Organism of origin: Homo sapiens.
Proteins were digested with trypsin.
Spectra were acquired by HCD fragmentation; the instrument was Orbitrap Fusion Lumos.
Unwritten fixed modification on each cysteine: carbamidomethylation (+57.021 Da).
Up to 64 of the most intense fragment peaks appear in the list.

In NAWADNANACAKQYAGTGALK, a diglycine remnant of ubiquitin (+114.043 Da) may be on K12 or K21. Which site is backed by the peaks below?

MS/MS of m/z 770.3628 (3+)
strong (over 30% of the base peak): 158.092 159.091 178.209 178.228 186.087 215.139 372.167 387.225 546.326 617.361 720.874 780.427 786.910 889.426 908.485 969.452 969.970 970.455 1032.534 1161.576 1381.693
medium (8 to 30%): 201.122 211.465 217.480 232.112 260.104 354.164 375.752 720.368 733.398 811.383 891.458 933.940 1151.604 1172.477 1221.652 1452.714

The observation of y(6) at 546.326, y(8) at 780.427 and y(9) at 908.485 is consistent with K12 and inconsistent with K21. It sits on K12: NAWADNANACAK(+114.04)QYAGTGALK.

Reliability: 0.99
Annotated peaks:
a(2): 158.092
imm. W: 159.091
b(2): 186.087
b(3): 372.167
y(6): 546.326
y(7): 617.361
y(8): 780.427
y(9)-NH3: 891.458
y(9): 908.485
y(17)++: 933.940
y(18)++: 969.452
y(11): 1221.652
y(12): 1381.693
y(13): 1452.714